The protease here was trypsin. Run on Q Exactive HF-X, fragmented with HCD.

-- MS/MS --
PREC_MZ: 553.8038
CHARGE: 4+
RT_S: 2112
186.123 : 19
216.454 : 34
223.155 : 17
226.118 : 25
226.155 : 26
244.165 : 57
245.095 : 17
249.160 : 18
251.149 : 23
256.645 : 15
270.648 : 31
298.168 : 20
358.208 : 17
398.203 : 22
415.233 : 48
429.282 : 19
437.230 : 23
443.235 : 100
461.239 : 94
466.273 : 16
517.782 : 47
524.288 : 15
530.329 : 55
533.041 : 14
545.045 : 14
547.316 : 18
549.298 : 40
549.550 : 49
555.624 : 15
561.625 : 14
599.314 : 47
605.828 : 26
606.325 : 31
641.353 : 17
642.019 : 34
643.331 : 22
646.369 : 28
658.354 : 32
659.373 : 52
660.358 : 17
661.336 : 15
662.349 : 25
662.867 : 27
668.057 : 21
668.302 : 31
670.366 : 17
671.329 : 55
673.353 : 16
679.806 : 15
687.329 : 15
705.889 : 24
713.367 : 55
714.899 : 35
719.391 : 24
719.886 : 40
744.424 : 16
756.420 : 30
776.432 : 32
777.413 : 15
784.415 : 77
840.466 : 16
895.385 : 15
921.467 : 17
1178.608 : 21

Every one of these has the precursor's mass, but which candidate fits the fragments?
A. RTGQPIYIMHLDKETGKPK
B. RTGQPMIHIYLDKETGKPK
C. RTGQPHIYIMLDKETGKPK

Best fit: B

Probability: 0.99
What each peak is: 443.24 [b4]; 461.24 [b8 2+]; 784.42 [b7]; 244.17 [y2]; 713.37 [b12 2+]; 530.33 [y5]; 671.33 [b6]; 659.37 [y6]; 549.55 [precursor-NH3 4+]; 599.31 [b10 2+]; 517.78 [b9 2+]; 549.30 [precursor-H2O 4+]; 714.90 [y12 2+]; 270.65 [b5 2+]; 756.42 [a7]; 646.37 [y11 2+]; 226.16 [y2-H2O]; 226.12 [internal QP]; 705.89 [y12-H2O 2+]; 251.15 [internal IH]; 643.33 [a6]; 186.12 [internal GK]; 429.28 [y4]; 921.47 [b8]; 223.16 [internal IH-CO]; 777.41 [b13 2+]; 561.63 [b14 3+]